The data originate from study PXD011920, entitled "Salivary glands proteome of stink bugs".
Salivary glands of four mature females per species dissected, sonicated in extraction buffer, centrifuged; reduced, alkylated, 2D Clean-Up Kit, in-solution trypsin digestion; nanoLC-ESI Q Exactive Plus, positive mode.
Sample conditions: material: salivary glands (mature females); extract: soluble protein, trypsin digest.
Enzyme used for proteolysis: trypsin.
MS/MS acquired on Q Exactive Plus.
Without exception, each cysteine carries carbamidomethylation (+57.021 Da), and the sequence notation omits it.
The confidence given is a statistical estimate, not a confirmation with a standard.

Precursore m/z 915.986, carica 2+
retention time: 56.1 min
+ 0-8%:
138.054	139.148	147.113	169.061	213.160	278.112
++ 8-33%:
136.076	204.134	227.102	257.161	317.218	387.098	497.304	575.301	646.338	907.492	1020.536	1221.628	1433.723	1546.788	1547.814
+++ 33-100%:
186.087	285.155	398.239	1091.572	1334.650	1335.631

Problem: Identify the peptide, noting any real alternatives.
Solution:
* ANVLVNEANFLAEEIGK [99%]

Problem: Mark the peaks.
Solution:
147.113 → y1
169.061 → b2-NH3
186.087 → b2
204.134 → y2
213.160 → int. VL
257.161 → a3
285.155 → b3
317.218 → y3
398.239 → b4
497.304 → b5
575.301 → y5
646.338 → y6
1020.536 → y9
1091.572 → y10
1334.650 → y12
1433.723 → y13

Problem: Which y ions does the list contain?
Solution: y1, y2, y3, y5, y6, y9, y10, y12 and y13.

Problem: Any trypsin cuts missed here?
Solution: Missed cleavages: none.